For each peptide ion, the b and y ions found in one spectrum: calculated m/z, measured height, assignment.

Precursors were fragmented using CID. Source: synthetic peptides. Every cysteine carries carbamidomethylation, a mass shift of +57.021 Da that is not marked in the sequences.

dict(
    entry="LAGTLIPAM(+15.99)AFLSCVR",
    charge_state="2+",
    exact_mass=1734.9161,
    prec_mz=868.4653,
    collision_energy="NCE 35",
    peak_mz=[1393.733, 1280.649, 1215.681, 1167.565, 1102.597, 999.475, 955.528, 852.440, 781.403, 737.456, 640.828, 634.334, 584.286, 569.366, 521.250, 456.282, 343.198],
    relInt=[20, 110, 20, 999, 10, 20, 10, 20, 20, 10, 20, 20, 30, 130, 40, 50, 10],
    ion=["y12", "y11", "b12", "y10", "b11", "y8", "b10", "y7", "y6", "b8", "y11++", "y5", "y10++", "b6", "y4", "b5", "b4"]
)

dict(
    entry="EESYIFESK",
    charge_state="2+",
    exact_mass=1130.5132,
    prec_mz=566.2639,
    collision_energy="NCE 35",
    peak_mz=[898.383, 873.435, 786.403, 623.340, 622.272, 510.256, 437.221, 363.187, 346.124, 259.092, 234.145],
    relInt=[10, 140, 70, 529, 20, 999, 70, 170, 10, 20, 90],
    ion=["b7", "y7", "y6", "y5", "b5", "y4", "y7++", "y3", "b3", "b2", "y2"]
)

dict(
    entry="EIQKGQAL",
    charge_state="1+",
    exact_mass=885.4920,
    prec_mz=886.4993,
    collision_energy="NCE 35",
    peak_mz=[757.457, 755.405, 684.367, 644.373, 556.309, 516.314, 499.287, 388.219, 371.193, 331.198],
    relInt=[100, 999, 949, 380, 180, 649, 160, 40, 180, 30],
    ion=["y7", "b7", "b6", "y6", "b5", "y5", "b4", "y4", "b3", "y3"]
)

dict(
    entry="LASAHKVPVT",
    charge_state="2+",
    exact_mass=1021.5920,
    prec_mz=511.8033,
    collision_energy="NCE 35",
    peak_mz=[903.541, 838.478, 751.446, 707.420, 680.409, 608.352, 543.350, 480.257, 455.261, 452.274, 419.743, 415.255, 402.740, 376.227, 343.198, 340.708, 316.187, 272.160, 185.128],
    relInt=[50, 50, 30, 400, 150, 50, 90, 100, 110, 999, 380, 30, 130, 30, 10, 50, 230, 30, 40],
    ion=["b9", "y8", "y7", "b7", "y6", "b6", "y5", "b5", "y9++", "b9++", "y8++", "y4", "b8++", "y7++", "b4", "y6++", "y3", "b3", "b2"]
)

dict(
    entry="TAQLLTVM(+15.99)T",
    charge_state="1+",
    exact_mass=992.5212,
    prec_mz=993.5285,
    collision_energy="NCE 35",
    peak_mz=[874.470, 821.444, 727.435, 693.385, 628.366, 580.301, 527.319, 467.217, 414.235],
    relInt=[999, 178, 963, 178, 392, 143, 428, 143, 71],
    ion=["b8", "y7", "b7", "y6", "b6", "y5", "b5", "y4", "b4"]
)

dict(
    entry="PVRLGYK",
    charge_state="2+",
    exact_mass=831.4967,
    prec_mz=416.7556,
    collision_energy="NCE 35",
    peak_mz=[735.451, 686.398, 636.383, 523.335, 480.282, 466.314, 368.229, 367.198, 353.230, 343.703, 310.176, 197.128, 147.113],
    relInt=[170, 999, 300, 190, 120, 60, 50, 70, 360, 50, 70, 50, 150],
    ion=["y6", "b6", "y5", "b5", "y4", "b4", "y6++", "y3", "b3", "b6++", "y2", "b2", "y1"]
)

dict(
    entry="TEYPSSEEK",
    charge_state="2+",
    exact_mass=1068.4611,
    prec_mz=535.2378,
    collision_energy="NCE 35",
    peak_mz=[839.378, 794.320, 676.315, 579.262, 420.193, 394.161, 338.661, 276.155, 231.098],
    relInt=[999, 20, 689, 20, 200, 260, 10, 10, 480],
    ion=["y7", "b7", "y6", "y5", "y7++", "b3", "y6++", "y2", "b2"]
)

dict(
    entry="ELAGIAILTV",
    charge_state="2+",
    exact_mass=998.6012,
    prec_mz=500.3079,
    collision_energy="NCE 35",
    peak_mz=[882.529, 781.482, 757.482, 686.445, 668.398, 629.423, 555.314, 516.339, 484.277, 445.302, 371.193, 332.218, 314.171, 243.134, 219.134],
    relInt=[333, 473, 53, 53, 999, 35, 158, 789, 911, 175, 53, 701, 193, 35, 315],
    ion=["b9", "b8", "y8", "y7", "b7", "y6", "b6", "y5", "b5", "y4", "b4", "y3", "b3", "b2", "y2"]
)